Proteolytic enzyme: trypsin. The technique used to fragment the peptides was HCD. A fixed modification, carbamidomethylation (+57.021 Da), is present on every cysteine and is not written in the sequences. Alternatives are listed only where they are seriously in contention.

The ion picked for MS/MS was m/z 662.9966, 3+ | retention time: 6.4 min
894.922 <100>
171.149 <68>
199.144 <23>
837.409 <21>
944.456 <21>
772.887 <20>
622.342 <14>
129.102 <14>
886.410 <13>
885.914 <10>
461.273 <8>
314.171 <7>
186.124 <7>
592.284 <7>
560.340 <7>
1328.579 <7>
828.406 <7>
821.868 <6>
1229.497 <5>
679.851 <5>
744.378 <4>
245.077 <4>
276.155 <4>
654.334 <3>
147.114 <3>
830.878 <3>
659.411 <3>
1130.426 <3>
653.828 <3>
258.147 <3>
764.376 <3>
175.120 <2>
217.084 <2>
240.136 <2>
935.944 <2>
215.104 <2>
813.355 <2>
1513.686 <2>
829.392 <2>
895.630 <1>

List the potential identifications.
VVDEGEDGRQNEVVGKEK
Reliability: 0.99

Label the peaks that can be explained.
m/z 129.102: y1-H2O
m/z 147.114: y1
m/z 171.149: a2
m/z 186.124: int(GK)
m/z 199.144: b2
m/z 215.104: int(VD)
m/z 217.084: int(DE-CO)
m/z 245.077: int(DE)
m/z 258.147: y2-H2O
m/z 276.155: y2
m/z 314.171: b3
m/z 461.273: y4
m/z 560.340: y5
m/z 622.342: y11^2
m/z 659.411: y6
m/z 679.851: y12^2
m/z 744.378: y13^2
m/z 764.376: y14-NH3^2
m/z 772.887: y14^2
m/z 828.406: y15-H2O^2
m/z 837.409: y15^2
m/z 885.914: y16-H2O^2
m/z 886.410: y16-NH3^2
m/z 894.922: y16^2
m/z 935.944: y17-NH3^2
m/z 944.456: y17^2
m/z 1328.579: b12